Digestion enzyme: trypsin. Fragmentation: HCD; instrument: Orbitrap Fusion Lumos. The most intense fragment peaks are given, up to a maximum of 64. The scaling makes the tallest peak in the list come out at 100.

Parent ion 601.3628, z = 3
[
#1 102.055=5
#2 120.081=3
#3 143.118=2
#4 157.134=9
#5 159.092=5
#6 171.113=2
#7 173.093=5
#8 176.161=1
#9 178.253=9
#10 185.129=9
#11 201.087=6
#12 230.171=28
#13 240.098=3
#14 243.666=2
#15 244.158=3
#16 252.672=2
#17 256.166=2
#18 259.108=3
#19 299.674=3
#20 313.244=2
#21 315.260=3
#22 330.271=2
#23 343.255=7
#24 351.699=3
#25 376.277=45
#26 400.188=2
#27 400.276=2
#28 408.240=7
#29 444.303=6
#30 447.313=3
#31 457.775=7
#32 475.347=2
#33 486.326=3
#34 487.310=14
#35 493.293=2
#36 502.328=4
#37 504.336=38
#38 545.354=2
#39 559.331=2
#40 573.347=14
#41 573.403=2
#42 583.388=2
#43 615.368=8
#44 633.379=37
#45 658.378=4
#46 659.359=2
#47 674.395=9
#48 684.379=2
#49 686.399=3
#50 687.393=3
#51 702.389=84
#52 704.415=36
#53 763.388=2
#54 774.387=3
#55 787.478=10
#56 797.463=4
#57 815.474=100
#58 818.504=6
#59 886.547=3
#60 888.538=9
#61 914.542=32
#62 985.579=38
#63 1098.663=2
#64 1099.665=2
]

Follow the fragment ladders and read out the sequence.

With m/z 601.3628 and charge 3+, the precursor has a neutral mass of 1801.067 Da.

y ions read from the C-terminal end; the starting point is water plus a proton (19.018):
y1 376.277: +357.259 = K(+229.16)
y2 504.336: +128.059 = Q
y3 633.379: +129.043 = E
y4 704.415: +71.036 = A
y6 888.538: +184.123 = a gap that may be A + L/I (this step gives no order)
From the final y ion to the whole peptide (MH+): 913.54 = a gap, left open

b series, N-terminal residue first, counted from a proton (1.007):
b1 343.255: +342.248 = L/I with the terminal +229.16
b2 444.303: +101.048 = T
b3 573.347: +129.044 = E
b4 702.389: +129.042 = E
b5 815.474: +113.085 = L/I
b6 914.542: +99.068 = V
b7 985.579: +71.037 = A
b8 1098.663: +113.084 = L/I

The matching peptide is [TMT6plex]-LTEELVALAEQK[TMT6plex]; 1801.060 Da is its calculated mass. Telling L from I takes more than these masses.

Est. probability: 99%
Marked peaks: imm E = 102.06 | VA-CO internal = 143.12 | AL-CO internal = 157.13 | VA internal = 171.11 | AE-CO internal = 173.09 | AL internal = 185.13 | AE internal = 201.09 | intact tag = 230.17 | y2-NH3++ = 244.16 | y2++ = 252.67 | ALA internal = 256.17 | a1 = 315.26 | b1 = 343.26 | y1 = 376.28 | b2 = 444.30 | y2-H2O = 486.33 | y2-NH3 = 487.31 | y2 = 504.34 | a3 = 545.35 | b3 = 573.35 | y9++ = 615.37 | y3 = 633.38 | a4 = 674.40 | b4-H2O = 684.38 | y4-NH3 = 687.39 | b4 = 702.39 | y4 = 704.42 | a5 = 787.48 | b5-H2O = 797.46 | b5 = 815.47 | a6 = 886.55 | y6 = 888.54 | b6 = 914.54 | b7 = 985.58 | b8 = 1098.66 | b8 13C = 1099.67